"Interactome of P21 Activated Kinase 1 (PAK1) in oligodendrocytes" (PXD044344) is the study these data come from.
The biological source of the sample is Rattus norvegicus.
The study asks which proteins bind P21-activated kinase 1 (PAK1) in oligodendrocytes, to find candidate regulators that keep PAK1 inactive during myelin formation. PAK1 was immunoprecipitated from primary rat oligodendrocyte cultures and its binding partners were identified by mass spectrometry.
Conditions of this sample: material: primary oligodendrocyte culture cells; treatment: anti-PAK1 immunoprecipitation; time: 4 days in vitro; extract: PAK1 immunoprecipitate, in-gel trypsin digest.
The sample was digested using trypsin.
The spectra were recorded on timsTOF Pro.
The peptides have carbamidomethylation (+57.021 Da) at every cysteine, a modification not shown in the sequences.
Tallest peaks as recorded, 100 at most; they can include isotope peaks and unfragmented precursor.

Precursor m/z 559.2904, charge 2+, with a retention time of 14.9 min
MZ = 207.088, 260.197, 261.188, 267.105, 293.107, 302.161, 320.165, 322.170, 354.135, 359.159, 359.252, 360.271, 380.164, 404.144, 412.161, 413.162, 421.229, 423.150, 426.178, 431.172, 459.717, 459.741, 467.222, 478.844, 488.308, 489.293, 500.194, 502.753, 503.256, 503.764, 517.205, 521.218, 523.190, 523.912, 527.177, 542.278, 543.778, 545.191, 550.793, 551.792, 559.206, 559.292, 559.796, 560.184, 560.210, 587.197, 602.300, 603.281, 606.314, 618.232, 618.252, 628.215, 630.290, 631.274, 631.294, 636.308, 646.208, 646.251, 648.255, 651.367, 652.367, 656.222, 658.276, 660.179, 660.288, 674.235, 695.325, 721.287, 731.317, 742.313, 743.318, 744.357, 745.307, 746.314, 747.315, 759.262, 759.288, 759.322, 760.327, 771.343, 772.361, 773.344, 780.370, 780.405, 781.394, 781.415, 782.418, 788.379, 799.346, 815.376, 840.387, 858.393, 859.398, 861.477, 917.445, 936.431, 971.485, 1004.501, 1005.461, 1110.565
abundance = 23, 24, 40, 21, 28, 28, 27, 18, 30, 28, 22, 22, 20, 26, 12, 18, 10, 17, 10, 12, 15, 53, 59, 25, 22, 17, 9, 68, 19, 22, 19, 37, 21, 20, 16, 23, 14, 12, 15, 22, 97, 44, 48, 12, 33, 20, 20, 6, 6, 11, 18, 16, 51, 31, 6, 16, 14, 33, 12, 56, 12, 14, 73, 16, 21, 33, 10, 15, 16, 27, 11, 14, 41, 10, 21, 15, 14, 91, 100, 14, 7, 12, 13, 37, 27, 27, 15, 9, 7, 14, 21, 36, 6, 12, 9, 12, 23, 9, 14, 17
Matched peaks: 260.197 -> y2 +IK, 488.308 -> y4 +EV, 651.367 -> y5 +Y, 780.405 -> y6 +E, 1004.501 -> y8 +SH, 502.753 -> y8++, 467.222 -> b4, 630.290 -> b5 +Y, 759.322 -> b6 +E, 380.164 -> b6++, 858.393 -> b7 +V, 971.485 -> b8 +I, 320.165 -> b3-H2O, 840.387 -> b7-H2O, 550.793 -> precursor-NH3++, 559.292 -> precursor++, 517.205 -> internal SHEY, 521.218 -> internal EYEV, 503.256 -> y8++ iso1, 559.796 -> precursor++ iso1, 631.294 -> b5 iso1, 652.367 -> y5 iso1, 781.415 -> y6 iso1, 782.418 -> y6 iso2, 859.398 -> b7 iso1
What it could be:
1. LSHEYEVIK: 0.99
Precursor mass error: -13.7 ppm
Matched intensity: 33%
Neutral mass: 1116.566 Da
Order not fixed by the main ion series: S2-H3